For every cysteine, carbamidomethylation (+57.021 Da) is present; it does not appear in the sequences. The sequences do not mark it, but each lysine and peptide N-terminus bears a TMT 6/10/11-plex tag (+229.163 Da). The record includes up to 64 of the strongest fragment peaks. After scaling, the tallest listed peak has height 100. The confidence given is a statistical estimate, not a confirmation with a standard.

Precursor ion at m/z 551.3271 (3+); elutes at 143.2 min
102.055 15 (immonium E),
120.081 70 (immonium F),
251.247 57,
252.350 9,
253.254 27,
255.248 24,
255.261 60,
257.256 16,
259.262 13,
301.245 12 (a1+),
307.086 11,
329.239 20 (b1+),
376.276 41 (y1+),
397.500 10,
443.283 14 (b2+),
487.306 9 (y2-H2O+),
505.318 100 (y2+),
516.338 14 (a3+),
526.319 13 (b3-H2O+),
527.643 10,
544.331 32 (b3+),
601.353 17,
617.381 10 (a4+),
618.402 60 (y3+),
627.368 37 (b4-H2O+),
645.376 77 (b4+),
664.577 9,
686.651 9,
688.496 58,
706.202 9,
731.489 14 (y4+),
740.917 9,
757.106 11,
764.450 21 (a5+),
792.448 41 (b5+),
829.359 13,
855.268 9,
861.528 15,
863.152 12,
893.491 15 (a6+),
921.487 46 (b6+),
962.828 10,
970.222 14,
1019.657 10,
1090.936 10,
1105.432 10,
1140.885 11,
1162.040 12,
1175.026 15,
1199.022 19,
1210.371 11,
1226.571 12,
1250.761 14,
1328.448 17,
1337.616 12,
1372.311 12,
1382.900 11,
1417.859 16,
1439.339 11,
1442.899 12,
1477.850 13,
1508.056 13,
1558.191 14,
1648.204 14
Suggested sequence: VNTTFELLEK, probability 0.99
Modifications: only the fixed ones; Mass error: -0.2 ppm; Matched intensity: 48%; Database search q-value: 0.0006; Organism: Mytilus galloprovincialis; Measured neutral mass: 1650.959 Da

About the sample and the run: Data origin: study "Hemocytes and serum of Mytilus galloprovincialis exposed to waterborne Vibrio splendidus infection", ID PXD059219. This sample is of Mytilus galloprovincialis origin. Experimental condition: run type: fraction series; material: hemocytes; tmt mix: 5 control and 5 Vibrio splendidus infected pools; fraction: high pH fraction 5. Digestion enzyme: trypsin. Instrument used: LTQ Orbitrap Elite.